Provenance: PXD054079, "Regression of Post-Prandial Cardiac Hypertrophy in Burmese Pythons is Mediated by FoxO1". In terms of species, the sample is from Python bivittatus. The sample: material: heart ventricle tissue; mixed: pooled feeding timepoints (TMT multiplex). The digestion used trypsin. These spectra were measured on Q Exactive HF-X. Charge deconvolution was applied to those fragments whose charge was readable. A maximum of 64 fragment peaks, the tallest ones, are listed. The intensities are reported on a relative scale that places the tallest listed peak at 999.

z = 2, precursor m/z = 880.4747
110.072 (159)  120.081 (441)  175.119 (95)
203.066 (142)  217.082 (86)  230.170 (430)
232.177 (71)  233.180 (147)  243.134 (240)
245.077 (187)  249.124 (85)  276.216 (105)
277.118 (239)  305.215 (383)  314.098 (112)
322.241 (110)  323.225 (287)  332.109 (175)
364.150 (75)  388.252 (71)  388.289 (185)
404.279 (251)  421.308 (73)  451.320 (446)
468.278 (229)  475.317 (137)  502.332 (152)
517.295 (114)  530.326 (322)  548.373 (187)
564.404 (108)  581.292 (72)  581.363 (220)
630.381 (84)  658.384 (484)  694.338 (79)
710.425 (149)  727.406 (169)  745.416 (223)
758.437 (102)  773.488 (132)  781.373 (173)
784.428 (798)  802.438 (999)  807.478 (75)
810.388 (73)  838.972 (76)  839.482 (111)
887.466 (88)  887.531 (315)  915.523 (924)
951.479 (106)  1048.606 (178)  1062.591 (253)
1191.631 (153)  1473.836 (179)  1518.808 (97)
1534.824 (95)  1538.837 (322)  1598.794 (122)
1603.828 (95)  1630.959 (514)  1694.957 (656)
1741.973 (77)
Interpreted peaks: 305.22 (whole tag), 451.32 (y1), 468.28 (b1), 581.29 (y7-H2O++), 581.36 (b2)
Match: (+304.21)-YIYGDYTEK(+304.21) [very likely, 90%]
PTMs: a TMTpro tag on the N-terminus and a TMTpro tag on K9; Formula: C70[13C]14H124N12[15N]4O24; Cleavages seen: 3 of 8; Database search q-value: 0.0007; From protein: Inter-alpha-trypsin inhibitor heavy chain H3 (LOC103060236, A0A9F2WBZ4); Protein positions: 547-555; Taxon: Python bivittatus